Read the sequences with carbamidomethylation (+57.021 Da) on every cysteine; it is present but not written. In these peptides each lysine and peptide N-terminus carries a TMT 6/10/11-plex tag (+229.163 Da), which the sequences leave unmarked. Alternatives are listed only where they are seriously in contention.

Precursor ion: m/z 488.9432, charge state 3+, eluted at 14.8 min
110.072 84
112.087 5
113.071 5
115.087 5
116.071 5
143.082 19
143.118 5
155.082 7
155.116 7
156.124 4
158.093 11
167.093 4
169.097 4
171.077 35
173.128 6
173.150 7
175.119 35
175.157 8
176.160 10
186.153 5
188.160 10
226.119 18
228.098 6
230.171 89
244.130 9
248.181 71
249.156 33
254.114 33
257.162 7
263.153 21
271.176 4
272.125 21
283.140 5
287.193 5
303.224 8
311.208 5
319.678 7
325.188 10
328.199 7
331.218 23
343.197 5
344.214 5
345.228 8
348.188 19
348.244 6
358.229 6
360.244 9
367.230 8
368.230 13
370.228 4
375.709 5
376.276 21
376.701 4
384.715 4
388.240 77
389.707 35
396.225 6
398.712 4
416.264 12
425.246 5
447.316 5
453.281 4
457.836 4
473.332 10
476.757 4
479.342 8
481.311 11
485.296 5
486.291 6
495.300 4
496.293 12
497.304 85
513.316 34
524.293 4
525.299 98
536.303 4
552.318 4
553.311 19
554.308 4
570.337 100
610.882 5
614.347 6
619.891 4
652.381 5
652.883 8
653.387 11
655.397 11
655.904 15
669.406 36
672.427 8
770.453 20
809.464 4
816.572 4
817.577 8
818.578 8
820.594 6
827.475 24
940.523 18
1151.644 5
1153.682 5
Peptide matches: {"TGHP(ox)GTVGPAGIR": 0.90}
Calculated mass: 1463.8048 Da | Matched intensity: 69% | Protein: Collagen alpha-2(I) chain (COL1A2, P08123) | Location: 1068-1080 | Organism: Homo sapiens | Neutral mass: 1463.808 Da | Order not shown by the fragments: G11-I12
Explained peaks: y1 = 175.119 | y3 = 345.228 | y4 = 416.264 | y5 = 513.316 | y5++ = 257.162 | y6 = 570.337 | y7 = 669.406 | y8 = 770.453 | y9 = 827.475 | y10 = 940.523 | b1 = 331.218 | b2 = 388.240 | b3 = 525.299 | b3++ = 263.153 | b4++ = 319.678 | b5++ = 348.188 | b6++ = 398.712 | b8++ = 476.757 | y1-NH3 = 158.093 | y2-NH3 = 271.176 | y3-NH3 = 328.199 | y5-NH3 = 496.293 | y6-NH3 = 553.311 | y7-NH3 = 652.381 | y9-H2O = 809.464 | b2-H2O = 370.228 | b6-H2O++ = 389.707 | a1 = 303.224 | a2 = 360.244 | a3 = 497.304 | P(ox)G-CO internal = 143.082 | GP internal = 155.082 | PA internal = 169.097 | P(ox)G internal = 171.077 | GPA internal = 226.119 | P(ox)GT-H2O internal = 254.114 | P(ox)GT internal = 272.125 | GPAG internal = 283.140 | VGPA internal = 325.188 | imm(H) = 110.072 | imm(R-NH3) = 112.087 | whole tag = 230.171

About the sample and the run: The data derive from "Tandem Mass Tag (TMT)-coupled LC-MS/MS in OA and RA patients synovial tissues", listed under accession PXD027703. Biological source: Homo sapiens. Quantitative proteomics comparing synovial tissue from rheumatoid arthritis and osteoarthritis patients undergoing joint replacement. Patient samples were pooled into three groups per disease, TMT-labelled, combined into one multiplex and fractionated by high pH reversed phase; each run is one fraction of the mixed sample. Conditions of this sample: run type: fraction series; material: synovial tissue; mixed groups: rheumatoid arthritis pools and osteoarthritis pools; extract: high pH reversed-phase peptide fraction. Digestion protease: trypsin. Which instrument and fragmentation? Q Exactive and HCD.